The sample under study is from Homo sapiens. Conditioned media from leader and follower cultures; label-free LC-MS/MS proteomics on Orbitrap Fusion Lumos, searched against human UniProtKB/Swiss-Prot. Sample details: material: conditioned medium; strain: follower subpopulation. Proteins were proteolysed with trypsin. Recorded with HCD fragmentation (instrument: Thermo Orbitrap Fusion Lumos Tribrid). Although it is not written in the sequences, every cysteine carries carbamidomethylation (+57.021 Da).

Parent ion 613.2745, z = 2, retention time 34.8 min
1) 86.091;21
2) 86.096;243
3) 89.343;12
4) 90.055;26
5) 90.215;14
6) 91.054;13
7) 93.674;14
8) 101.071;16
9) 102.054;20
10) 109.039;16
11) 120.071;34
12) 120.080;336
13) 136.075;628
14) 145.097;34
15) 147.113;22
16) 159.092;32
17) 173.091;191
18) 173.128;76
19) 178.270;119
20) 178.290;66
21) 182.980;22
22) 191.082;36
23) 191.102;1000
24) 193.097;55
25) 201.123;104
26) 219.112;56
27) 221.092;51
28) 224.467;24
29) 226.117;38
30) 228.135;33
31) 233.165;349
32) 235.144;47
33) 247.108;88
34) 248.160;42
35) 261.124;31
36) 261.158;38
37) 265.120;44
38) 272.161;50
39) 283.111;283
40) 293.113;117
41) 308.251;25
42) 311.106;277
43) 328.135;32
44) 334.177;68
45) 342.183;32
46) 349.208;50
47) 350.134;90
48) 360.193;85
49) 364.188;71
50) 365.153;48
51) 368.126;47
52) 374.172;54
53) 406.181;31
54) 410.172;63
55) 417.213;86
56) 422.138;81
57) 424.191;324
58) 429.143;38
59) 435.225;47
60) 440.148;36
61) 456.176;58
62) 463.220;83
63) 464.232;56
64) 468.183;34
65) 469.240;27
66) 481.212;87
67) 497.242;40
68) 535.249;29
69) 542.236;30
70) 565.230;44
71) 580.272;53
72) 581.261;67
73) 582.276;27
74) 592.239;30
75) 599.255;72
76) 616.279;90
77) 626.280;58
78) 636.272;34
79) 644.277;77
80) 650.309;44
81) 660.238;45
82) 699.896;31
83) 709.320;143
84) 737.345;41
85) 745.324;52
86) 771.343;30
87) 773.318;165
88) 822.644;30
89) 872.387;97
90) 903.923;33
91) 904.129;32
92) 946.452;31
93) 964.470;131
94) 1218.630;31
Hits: {"M[Oxidation]YLGYEYVTA": "99%"}
PTMs: oxidation on M1; Precursor mass error: -2.3 ppm; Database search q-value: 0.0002; Source protein: Serotransferrin (TF, P02787); Residues: 332-341; Organism: Homo sapiens; Cleavage: one end was not made by the enzyme
Peaks accounted for:
191.102,y2
136.075,Y immonium
424.191,b3
283.111,a2
311.106,b2
86.096,L/I immonium
173.091,y2-H2O
773.318,b6
709.320,b6-CH4SO
293.113,internal YE
201.123,internal VT
872.387,b7-CH4SO
616.279,a5
350.134,internal GYE
247.108,b2-CH4SO
481.212,b4
417.213,b4-CH4SO
360.193,b3-CH4SO
463.220,internal LGYE
644.277,b5
173.128,internal VT-CO
364.188,internal YVT
334.177,internal YLG
456.176,internal YEY
193.097,internal GY-CO
745.324,a6
221.092,internal GY
272.161,y3-H2O
435.225,y4-H2O
265.120,internal YE-CO
497.242,internal YLGY
406.181,b3-H2O
582.276,y5
90.055,y1
102.054,E immonium